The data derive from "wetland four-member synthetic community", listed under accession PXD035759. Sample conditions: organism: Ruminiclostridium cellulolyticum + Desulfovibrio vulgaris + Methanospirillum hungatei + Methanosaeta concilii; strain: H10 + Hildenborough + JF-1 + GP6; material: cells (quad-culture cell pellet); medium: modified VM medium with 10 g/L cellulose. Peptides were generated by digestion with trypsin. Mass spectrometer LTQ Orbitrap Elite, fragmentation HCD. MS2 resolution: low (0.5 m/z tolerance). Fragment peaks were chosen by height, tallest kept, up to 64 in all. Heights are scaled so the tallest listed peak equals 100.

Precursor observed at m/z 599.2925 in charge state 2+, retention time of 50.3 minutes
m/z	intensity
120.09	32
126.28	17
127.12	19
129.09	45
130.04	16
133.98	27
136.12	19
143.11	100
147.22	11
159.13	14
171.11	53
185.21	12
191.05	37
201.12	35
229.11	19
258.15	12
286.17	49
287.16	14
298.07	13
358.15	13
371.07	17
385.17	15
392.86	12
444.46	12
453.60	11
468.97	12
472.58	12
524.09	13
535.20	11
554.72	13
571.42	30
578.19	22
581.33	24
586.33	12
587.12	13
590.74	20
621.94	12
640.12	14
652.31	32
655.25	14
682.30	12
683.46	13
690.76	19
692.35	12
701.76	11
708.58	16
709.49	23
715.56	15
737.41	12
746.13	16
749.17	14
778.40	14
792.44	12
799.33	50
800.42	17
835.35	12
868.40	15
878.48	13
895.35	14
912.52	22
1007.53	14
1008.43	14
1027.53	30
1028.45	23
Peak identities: 133.98 y1 +D, 191.05 y2 +G, 652.31 y6, 799.33 y7 +F, 912.52 y8 +L, 1027.53 y9 +D, 171.11 b2 +GL, 286.17 b3 +D, 878.48 b8, 1007.53 b9 +E, 143.11 a2, 258.15 a3, 120.09 imm F, 800.42 y7 13C, 1028.45 y9 13C
Likeliest peptide: GLDLFKGFEGD
Reliability: 99%
Chemical formula: C55H80N12O18
Error: -0.8 ppm
Bond coverage: 7 of 10
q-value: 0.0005
Residues whose order the peaks leave open: G1-L2, K6-F8